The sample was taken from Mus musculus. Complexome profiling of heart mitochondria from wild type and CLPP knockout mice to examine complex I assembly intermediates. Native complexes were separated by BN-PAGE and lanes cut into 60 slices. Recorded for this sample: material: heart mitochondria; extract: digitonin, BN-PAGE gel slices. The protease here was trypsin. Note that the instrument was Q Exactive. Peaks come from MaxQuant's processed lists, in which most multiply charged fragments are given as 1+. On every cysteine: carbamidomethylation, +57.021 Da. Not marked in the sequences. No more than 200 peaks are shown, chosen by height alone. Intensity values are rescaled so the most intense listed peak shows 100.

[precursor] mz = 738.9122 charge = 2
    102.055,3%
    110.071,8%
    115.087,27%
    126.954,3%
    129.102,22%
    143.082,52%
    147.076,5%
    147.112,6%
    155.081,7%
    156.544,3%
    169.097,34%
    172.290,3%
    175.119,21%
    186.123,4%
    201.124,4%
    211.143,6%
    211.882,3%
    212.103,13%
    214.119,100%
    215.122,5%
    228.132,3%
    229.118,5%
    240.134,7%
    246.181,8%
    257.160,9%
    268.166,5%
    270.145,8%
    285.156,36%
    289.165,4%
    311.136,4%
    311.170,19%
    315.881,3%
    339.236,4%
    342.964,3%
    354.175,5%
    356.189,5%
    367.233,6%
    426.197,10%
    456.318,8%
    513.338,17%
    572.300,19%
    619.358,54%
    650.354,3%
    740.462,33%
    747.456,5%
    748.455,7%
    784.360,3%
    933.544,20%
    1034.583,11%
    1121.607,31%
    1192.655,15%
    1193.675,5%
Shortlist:
  AAAAASTSVKPIFSR, probability 99%
Modified residues: none
Chemical formula: C65H109N19O20
Calculated mass: 1475.8096 Da
Cleavages seen: 9 of 14
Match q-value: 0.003
Source protein: NADH dehydrogenase [ubiquinone] 1 alpha subcomplex subunit 6 (Ndufa6, Q9CQZ5)
Position in protein: 12-26
Measured neutral mass: 1475.810 Da
Peptide ends: one end was not made by the enzyme
Residues the ladder does not order: S8-V9, P11-S14
Matched peaks:
y1 175.119
y5 619.358
y6 747.456
y8 933.544
y9 1034.583
y11 1192.655
b2 143.082
b3 214.119
b4 285.156
b5 356.189
a2 115.087
a3 186.123
a4 257.160
internal-PI 211.143
internal-KPI 339.236
b3 isotope 215.122